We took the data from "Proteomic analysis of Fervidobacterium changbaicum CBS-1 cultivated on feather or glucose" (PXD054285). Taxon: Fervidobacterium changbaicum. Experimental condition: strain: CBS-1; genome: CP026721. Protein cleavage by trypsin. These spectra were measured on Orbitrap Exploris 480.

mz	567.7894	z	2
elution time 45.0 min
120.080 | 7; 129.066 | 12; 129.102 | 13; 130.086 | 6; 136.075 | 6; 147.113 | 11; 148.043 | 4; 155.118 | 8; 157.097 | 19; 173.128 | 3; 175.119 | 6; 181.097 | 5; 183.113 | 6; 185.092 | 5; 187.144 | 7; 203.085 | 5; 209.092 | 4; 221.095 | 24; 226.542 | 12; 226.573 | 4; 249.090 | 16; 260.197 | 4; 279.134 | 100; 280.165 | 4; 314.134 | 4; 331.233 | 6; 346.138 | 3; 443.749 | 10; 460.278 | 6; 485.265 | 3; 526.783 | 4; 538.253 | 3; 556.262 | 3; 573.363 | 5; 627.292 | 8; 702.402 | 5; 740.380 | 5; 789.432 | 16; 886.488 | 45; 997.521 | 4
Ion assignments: 147.113 y1 +K, 260.197 y2 +L, 331.233 y3 +A, 460.278 y4 +E, 573.363 y5 +L, 702.402 y6 +E, 789.432 y7 +S, 886.488 y8 +P, 443.749 y8++, 249.090 b2 +M(+15.99)T, 129.102 y1-H2O, 130.086 y1-NH3, 485.265 y9-H2O++, 185.092 b2-CH4SO, 221.095 a2, 314.134 int PSE, 556.262 int PSELE
Proposed sequence: M(+15.99)TPSELEALK (99%)
Mods: oxidation on M1 | Formula: C48H83N11O18S | Precursor mass error: +0.4 ppm | Explained intensity: 43% | Cleavages seen: 8 of 9 | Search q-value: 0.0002 | Protein: ABC transporter permease (CBS1_10000, A0ABX5QU59) | Location: 48-57 | Order not fixed by the main ion series: M1-T2